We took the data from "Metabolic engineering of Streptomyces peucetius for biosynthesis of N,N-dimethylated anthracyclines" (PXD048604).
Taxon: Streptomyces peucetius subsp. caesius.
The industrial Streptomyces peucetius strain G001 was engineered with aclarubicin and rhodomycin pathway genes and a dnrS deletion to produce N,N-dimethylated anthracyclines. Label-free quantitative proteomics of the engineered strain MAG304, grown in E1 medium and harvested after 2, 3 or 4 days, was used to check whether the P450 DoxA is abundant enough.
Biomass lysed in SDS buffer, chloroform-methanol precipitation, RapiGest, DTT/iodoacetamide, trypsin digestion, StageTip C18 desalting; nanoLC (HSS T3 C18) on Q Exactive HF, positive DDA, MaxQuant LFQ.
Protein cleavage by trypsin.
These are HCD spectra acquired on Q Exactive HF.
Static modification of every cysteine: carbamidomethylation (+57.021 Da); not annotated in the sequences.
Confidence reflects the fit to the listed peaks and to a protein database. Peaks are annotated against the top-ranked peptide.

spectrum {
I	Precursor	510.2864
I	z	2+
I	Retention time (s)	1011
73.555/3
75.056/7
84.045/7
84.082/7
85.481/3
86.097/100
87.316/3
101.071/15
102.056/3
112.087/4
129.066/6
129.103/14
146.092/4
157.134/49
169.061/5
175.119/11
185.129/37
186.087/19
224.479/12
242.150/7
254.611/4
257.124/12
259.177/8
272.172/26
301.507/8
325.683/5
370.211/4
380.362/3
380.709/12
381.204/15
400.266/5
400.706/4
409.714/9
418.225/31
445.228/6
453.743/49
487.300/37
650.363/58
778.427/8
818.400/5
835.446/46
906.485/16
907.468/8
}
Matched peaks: 84.045 Q-NH3 immonium, 84.082 K-NH3 immonium, 86.097 L/I immonium, 101.071 Q immonium, 112.087 R-NH3 immonium, 129.066 int AG, 157.134 a2, 175.119 y1, 185.129 b2, 186.087 int GQ, 242.150 b3, 257.124 int AGQ, 272.172 y2, 325.683 y5++, 370.211 b4, 380.709 y6-H2O++, 381.204 y6-NH3++, 400.266 y3, 409.714 y7-NH3++, 418.225 y7++, 445.228 y8-NH3++, 453.743 y8++, 487.300 y4, 650.363 y5, 778.427 y6, 835.446 y7, 906.485 y8
Rank 1: IAGQYSKPR
Probability: 0.99
Formula: C45H74N14O13
Calculated monoisotopic mass: 1018.5560 Da
Error: +2.2 ppm
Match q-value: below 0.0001
Protein's organism: Streptomyces peucetius